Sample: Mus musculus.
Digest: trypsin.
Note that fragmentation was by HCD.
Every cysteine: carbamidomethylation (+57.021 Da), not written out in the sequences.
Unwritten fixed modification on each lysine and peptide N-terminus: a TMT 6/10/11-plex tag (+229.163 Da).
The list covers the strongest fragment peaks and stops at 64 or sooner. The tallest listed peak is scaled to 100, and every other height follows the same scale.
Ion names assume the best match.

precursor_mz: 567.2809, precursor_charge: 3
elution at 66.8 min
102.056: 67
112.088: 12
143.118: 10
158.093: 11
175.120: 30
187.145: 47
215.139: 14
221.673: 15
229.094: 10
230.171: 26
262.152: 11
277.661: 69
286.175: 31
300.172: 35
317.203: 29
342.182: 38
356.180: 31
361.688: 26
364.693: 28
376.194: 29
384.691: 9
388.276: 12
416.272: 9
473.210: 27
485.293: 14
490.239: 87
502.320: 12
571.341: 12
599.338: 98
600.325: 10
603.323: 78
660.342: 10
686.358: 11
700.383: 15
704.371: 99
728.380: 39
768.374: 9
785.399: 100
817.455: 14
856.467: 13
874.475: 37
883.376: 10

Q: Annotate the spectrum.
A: 175.120: y1+ | 262.152: y2+ | 376.194: y3+ | 490.239: y4+ | 603.323: y5+ | 704.371: y6+ | 817.455: y7+ | 874.475: y8+ | 317.203: b1+ | 416.272: b2+ | 883.376: b6+ | 158.093: y1-NH3+ | 473.210: y4-NH3+ | 686.358: y6-H2O+ | 856.467: y8-H2O+ | 485.293: b3-H3PO4+ | 599.338: b4-H3PO4+ | 728.380: b5-H3PO4+ | 785.399: b6-H3PO4+ | 388.276: a2+ | 187.145: int(LT-CO) | 215.139: int(LT) | 229.094: int(NN) | 102.056: E immonium | 112.088: R-NH3 immonium | 230.171: intact tag

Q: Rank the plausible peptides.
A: SVS(+79.97)NEGLTLNNSR
Match confidence: almost certain

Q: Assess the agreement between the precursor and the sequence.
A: Expected m/z 567.2786; deviation +4.0 ppm.